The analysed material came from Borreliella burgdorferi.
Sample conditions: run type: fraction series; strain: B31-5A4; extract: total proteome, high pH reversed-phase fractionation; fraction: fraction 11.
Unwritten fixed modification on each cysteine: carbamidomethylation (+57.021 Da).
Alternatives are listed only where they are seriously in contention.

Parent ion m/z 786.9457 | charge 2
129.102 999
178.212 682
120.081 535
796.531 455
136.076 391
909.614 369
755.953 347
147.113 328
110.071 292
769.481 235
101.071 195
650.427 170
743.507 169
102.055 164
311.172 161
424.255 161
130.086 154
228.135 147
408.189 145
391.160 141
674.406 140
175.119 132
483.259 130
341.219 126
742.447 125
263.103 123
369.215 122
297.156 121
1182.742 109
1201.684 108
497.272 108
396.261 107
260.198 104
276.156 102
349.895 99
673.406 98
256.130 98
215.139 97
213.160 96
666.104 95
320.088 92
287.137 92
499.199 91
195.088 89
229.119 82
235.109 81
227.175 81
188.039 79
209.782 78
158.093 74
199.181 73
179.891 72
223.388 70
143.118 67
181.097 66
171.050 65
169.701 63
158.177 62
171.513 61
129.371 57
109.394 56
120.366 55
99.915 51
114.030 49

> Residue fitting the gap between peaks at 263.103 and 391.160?
Gap of 128.057 observed, consistent with residue mass 128.059 for glutamine (Q).

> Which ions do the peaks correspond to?
y1: 147.113
y2: 260.198
y7: 796.531
y8: 909.614
b2: 263.103
b3: 391.160
y1-H2O: 129.102
y1-NH3: 130.086
a2: 235.109
internal-PVN: 311.172
internal-NII: 341.219
internal-IPVN: 424.255
internal-PVNIIL: 650.427
imm Q: 101.071
imm F: 120.081

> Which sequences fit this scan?
FDQCIIPVNIILK
Conf.: 0.99
Other contenders: -

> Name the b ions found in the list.
b2 and b3.

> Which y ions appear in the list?
y1, y2, y7 and y8.

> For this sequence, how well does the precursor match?
Error in ppm: +1.5 (calculated m/z 786.9445).

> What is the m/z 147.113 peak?
m/z: 147.113 | Ion: y1 | Description: the last residue (K), charge 1+